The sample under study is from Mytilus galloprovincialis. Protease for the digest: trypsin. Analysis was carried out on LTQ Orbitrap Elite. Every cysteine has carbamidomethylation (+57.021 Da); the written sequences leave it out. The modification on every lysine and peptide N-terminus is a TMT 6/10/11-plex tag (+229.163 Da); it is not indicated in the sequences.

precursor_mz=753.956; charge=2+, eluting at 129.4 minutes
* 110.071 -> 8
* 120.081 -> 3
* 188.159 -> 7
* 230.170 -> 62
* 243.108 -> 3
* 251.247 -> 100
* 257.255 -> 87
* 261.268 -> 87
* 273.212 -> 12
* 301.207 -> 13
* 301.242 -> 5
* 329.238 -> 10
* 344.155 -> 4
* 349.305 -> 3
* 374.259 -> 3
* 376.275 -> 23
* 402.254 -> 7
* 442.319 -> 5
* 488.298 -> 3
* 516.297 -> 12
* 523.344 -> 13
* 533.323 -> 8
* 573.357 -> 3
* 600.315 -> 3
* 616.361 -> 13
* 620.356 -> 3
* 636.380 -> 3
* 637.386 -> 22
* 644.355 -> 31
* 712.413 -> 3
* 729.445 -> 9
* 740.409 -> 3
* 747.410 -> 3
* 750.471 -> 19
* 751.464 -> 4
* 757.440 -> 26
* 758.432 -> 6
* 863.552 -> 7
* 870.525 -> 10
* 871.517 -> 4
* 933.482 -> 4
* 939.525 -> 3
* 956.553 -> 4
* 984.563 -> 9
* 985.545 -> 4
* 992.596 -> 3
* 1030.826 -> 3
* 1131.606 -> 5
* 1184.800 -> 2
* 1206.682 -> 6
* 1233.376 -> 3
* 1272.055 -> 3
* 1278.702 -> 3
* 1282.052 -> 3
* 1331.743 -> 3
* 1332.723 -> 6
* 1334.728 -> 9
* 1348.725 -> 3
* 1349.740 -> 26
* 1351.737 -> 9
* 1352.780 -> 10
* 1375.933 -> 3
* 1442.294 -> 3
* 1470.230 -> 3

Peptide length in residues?
It contains 9 residues.

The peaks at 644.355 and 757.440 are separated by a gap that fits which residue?
With a residue mass of 113.084, leucine or isoleucine (L/I) matches the gap of 113.085.

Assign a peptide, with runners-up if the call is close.
1) ATNQLLNFK: confident, 99%

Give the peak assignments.
* 120.081 = imm(F)
* 230.170 = intact tag
* 273.212 = a1
* 301.207 = b1
* 344.155 = int TNQ
* 374.259 = a2
* 376.275 = y1
* 402.254 = b2
* 488.298 = a3
* 516.297 = b3
* 523.344 = y2
* 616.361 = a4
* 620.356 = y3-NH3
* 637.386 = y3
* 644.355 = b4
* 729.445 = a5
* 740.409 = b5-NH3
* 750.471 = y4
* 757.440 = b5
* 863.552 = y5
* 870.525 = b6
* 984.563 = b7

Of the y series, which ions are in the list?
y1, y2, y3, y4 and y5.

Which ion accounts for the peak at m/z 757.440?
m/z 757.440 represents b5, namely the first 5 residues (ATNQL), charge 1+.